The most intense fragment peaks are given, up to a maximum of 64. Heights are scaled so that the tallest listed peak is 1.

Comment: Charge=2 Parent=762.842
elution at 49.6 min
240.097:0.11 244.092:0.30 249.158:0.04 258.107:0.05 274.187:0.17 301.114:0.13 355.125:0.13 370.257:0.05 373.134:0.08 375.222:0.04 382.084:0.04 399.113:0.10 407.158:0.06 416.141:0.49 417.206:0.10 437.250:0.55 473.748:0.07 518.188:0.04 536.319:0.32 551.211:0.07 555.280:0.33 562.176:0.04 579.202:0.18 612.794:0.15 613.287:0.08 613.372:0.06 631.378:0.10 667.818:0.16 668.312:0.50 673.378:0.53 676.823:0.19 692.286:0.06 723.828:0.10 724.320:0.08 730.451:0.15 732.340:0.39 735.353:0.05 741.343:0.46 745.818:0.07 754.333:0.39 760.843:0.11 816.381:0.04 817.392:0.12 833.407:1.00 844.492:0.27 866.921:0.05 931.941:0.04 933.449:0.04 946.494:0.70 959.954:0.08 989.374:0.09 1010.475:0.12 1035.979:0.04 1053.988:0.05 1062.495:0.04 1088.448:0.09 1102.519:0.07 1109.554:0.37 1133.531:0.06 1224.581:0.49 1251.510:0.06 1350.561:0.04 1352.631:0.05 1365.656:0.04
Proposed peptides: {"(+43.01)-EQDYLC(+57.02)HVYVR": 0.90}
Mods: carbamylation on the N-terminus and carbamidomethylation on C6 | Molecular formula: C66H97N19O21S | Matched intensity: 70% | Backbone bonds with an ion: 9 of 10 | Protein match: Synaptobrevin homolog YKT6 (YKT6, O15498) | Residues whose order the peaks leave open: V10-R11
Assigned peaks:
244.092 internal QD
274.187 y(2)
301.114 b(2)
399.113 b(3)-NH3
407.158 internal QDY
416.141 b(3)
417.206 y(6)²⁺
437.250 y(3)
473.748 y(7)²⁺
536.319 y(4)
551.211 a(4)
555.280 y(8)²⁺
562.176 b(4)-NH3
579.202 b(4)
612.794 y(9)²⁺
667.818 y(10)-H2O²⁺
668.312 y(10)-NH3²⁺
673.378 y(5)
676.823 y(10)²⁺
692.286 b(5)
754.333 precursor-NH3²⁺
816.381 y(6)-NH3
833.407 y(6)
946.494 y(7)
989.374 b(7)
1088.448 b(8)
1109.554 y(8)
1224.581 y(9)
1251.510 b(9)
1352.631 y(10)

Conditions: Sampled organism(s): Homo sapiens. Sample conditions: strain: BT-474; material: cultured breast cancer cells; extract: full proteome, hydrophilic strong anion exchange fractionation; fraction: 20. Digestion was done with trypsin. Fragmentation used: HCD.